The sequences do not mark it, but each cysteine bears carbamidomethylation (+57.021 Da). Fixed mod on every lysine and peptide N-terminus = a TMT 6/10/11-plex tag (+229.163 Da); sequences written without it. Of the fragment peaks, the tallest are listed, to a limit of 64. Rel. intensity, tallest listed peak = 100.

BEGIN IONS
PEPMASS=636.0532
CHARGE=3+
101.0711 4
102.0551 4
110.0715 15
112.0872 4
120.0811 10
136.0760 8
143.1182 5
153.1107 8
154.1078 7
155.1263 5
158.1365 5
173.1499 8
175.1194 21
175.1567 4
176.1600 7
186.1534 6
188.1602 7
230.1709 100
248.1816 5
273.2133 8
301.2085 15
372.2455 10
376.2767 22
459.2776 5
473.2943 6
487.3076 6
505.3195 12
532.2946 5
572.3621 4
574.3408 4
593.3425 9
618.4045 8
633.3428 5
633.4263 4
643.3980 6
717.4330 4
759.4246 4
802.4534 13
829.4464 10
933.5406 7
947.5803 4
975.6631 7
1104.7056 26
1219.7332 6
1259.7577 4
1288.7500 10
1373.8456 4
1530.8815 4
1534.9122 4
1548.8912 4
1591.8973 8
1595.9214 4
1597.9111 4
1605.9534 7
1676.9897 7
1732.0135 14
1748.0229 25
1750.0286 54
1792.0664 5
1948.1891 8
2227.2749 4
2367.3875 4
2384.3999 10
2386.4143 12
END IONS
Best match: AATTLDEKIEK
Certainty: high, 99%
Elemental formula: C76[13C]12H151N16[15N]3O26 | Cleavages seen: 10 of 10 | Protein: Probable ATP-dependent RNA helicase DDX27 (DDX27, Q96GQ7) | Protein positions: 82-92 | Neutral mass: 1905.138 Da | Residues whose order the peaks leave open: none
Assignments:
y_1+	376.2767
y_2+	505.3195
y_3+	618.4045
y_4+	975.6631
y_5+	1104.7056
y_6+	1219.7332
y_8++	717.4330
y_9+	1534.9122
y_10+	1605.9534
b_1+	301.2085
b_2+	372.2455
b_3+	473.2943
b_4+	574.3408
b_6+	802.4534
b_8+	1288.7500
b_10+	1530.8815
y_2-H2O+	487.3076
a_1+	273.2133
Imm-E	102.0551
intact tag	230.1709

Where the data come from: Organism(s): Homo sapiens. Enzymatic digestion was performed using trypsin. Instrument used: Q Exactive HF-X. Where isotope peaks gave a fragment's charge, it was converted to its singly charged m/z.